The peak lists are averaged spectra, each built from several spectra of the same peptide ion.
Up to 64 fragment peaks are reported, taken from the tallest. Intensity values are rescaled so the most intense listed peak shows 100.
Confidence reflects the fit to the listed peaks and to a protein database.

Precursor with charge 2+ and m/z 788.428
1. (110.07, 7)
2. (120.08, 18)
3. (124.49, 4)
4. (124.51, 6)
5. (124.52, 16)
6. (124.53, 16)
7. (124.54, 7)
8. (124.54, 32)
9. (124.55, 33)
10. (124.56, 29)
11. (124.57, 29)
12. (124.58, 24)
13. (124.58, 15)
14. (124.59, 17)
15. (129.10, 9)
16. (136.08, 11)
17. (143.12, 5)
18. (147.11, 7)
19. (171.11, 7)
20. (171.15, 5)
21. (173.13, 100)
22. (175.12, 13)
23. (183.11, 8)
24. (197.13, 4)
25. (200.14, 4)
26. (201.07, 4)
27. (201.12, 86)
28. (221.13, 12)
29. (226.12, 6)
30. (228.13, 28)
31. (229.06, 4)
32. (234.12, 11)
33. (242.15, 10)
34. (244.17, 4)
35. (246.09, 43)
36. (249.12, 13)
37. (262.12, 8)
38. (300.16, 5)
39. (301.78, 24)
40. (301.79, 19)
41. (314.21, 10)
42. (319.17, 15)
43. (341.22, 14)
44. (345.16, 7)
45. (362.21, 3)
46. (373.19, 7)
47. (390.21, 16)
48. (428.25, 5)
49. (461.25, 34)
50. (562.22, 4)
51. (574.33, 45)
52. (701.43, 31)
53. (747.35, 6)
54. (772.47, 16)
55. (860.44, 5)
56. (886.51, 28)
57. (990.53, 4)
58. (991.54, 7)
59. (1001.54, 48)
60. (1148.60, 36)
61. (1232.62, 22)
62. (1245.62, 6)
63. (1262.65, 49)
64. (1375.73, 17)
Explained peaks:
y1: 175.12
y3: 319.17
y4: 390.21
y5: 461.25
y6: 574.33
y7: 701.43
y8: 772.47
y9: 886.51
y10: 1001.54
y11: 1148.60
y12: 1262.65
y13: 1375.73
b2: 201.12
b3: 314.21
b4: 428.25
y4-NH3: 373.19
y12-NH3: 1245.62
b2-H2O: 183.11
a2: 173.13
internal-IN-CO: 200.14
internal-IN: 228.13
internal-NF-CO: 234.12
internal-NF: 262.12
immonium F: 120.08
ID: TVINFDNAI(+14.02)IAAGSR 0.99
Modifications: methylation on I9 | Formula: C69H114N20O22 | Matched intensity: 56%

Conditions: Organism(s): Escherichia coli. Fragment ions were generated by HCD.